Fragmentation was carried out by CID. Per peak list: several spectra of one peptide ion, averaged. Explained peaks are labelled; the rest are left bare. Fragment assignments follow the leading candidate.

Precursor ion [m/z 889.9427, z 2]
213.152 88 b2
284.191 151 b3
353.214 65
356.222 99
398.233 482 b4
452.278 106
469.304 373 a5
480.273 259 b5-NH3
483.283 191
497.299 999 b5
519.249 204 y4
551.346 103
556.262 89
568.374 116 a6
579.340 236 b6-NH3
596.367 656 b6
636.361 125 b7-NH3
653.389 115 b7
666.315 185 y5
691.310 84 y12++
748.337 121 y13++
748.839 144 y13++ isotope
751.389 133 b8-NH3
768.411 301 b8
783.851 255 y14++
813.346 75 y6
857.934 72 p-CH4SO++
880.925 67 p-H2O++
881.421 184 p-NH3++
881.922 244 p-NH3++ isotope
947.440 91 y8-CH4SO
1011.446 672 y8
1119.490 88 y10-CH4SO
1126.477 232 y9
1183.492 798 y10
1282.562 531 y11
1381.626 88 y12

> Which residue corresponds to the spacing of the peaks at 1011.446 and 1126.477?
The gap is 115.031, which matches aspartate (D), residue mass 115.027.

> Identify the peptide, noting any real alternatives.
#1 IVANVVGDPTM(ox)FGEWK	confident

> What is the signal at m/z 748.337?
The ion observed at m/z 748.337 is y13++. It represents the last 13 residues (NVVGDPTMFGEWK), charge 2+.

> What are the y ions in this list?
y4, y5, y6, y8, y9, y10, y11, y12, y13 and y14.

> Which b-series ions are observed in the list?
b2, b3, b4, b5, b6, b7 and b8.

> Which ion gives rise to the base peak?
What appears at m/z 497.299 is b5, namely the first 5 residues (IVANV), charge 1+.